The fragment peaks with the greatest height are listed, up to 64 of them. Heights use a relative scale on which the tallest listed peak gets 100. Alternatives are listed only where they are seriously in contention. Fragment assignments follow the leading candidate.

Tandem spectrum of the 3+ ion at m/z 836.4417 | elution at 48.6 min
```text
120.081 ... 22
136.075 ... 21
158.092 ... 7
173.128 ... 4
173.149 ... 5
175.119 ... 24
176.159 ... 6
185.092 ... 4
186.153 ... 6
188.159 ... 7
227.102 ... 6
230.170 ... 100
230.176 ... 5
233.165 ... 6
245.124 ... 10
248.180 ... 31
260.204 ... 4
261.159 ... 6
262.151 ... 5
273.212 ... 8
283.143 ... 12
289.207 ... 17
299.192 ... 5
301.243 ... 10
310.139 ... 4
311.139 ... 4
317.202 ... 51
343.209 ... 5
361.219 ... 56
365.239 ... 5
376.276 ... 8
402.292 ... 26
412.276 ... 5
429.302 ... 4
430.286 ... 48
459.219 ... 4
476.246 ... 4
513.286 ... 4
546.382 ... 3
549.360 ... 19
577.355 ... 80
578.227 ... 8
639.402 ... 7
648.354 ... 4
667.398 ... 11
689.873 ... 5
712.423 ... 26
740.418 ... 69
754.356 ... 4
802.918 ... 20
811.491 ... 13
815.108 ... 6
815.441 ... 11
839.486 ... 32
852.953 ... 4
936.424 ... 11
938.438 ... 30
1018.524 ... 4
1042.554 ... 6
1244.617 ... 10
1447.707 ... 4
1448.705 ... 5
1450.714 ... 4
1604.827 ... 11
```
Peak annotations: 175.12 (y1); 262.15 (y2); 361.22 (y3); 476.25 (y4); 754.36 (y6); 938.44 (y8); 648.35 (y9++); 317.20 (b1); 430.29 (b2); 577.36 (b3); 740.42 (b4); 839.49 (b5); 158.09 (y1-NH3); 245.12 (y2-NH3); 343.21 (y3-H2O); 459.22 (y4-NH3); 1604.83 (y12-CH4SO); 412.28 (b2-H2O); 289.21 (a1); 402.29 (a2); 549.36 (a3); 712.42 (a4); 811.49 (a5); 815.11 (prec-CH4SO+++); 185.09 (int PS); 227.10 (int PE); 233.17 (int IF-CO); 261.16 (int IF); 283.14 (int FY-CO); 311.14 (int FY); 578.23 (int PSMFD); 120.08 (imm. F); 136.08 (imm. Y); 230.17 (tag ion); 815.44 (prec-CH4SO+++ iso1)
Possible peptides:
- (+229.16)-SIFYVPEM(+15.99)K(+229.16)PSMFDVSR	high
Modified residues: a TMT 6/10/11-plex tag on the N-terminus, oxidation on M8 and a TMT 6/10/11-plex tag on K9
Elemental formula: C109[13C]8H181N23[15N]2O31S2
Monoisotopic mass: 2506.3006 Da
Precursor mass error: +1.1 ppm
Share of listed intensity explained: 78%
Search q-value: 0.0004
Protein match: Heat shock protein 75 kDa, mitochondrial (Trap1, Q5XHZ0)
Order taken from the database: P6-M8, P10-S11, M12-F13

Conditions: Material from Rattus norvegicus was analysed. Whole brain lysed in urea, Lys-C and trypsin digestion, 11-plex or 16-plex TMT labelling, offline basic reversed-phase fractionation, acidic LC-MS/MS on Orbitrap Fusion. Experimental condition: material: whole brain. The enzyme used for digestion was trypsin. Instrument: Orbitrap Fusion (fragmentation by HCD).